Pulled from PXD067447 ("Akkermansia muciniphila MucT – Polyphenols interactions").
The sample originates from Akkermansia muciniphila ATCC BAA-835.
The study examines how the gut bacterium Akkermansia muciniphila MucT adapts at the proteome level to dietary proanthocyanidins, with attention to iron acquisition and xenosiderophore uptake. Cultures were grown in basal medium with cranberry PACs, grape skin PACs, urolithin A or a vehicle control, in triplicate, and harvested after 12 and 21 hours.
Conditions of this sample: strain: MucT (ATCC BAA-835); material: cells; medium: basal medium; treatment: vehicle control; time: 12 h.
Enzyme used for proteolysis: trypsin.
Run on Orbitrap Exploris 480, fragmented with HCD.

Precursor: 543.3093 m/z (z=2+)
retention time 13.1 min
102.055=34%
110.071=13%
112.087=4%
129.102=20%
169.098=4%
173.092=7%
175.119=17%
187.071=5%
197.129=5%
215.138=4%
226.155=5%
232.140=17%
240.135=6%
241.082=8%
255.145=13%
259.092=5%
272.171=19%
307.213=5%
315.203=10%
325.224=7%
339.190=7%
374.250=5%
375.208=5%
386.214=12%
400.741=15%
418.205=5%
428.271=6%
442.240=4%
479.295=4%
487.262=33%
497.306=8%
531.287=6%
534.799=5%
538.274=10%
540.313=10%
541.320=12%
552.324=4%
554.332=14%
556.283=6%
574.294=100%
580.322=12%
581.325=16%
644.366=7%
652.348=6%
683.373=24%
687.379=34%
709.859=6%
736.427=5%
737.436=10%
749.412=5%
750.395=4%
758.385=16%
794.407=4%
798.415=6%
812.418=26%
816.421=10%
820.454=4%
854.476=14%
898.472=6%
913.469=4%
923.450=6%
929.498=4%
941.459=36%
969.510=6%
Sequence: VADRLIGEGR
Assignment confidence: 0.90
Runners-up: none in contention
Mods: none
Calculated monoisotopic mass: 1084.5989 Da
Error: +4.7 ppm
Intensity explained: 19%
Bonds covered: 6 of 9
Protein match: Pseudouridine synthase (Amuc_0242, B2UMD6)
Measured neutral mass: 1084.604 Da
Residues the ladder does not order: V1-D3, G7-E8
Fragment matches: 102.055 [imm E] | 232.140 [y2] | 175.119 [y1] | 400.741 [y7++] | 854.476 [b8] | 644.366 [y6] | 898.472 [y8-NH3] | 531.287 [y5] | 969.510 [y9-NH3] | 534.799 [precursor-NH3++] | 418.205 [y4] | 112.087 [imm R-NH3] | 442.240 [b4]
Probably co-isolated: KPVTAGEEELSTNPR, 3+, precursor 543.28. Ions: 226.155 [b2] | 272.171 [y2] | 325.224 [b3] | 386.214 [y3] | 487.262 [y4] | 497.306 [b5] | 554.332 [b6] | 574.294 [y5] | 683.373 [b7] | 687.379 [y6] | 812.418 [b8] | 816.421 [y7] | 941.459 [b9]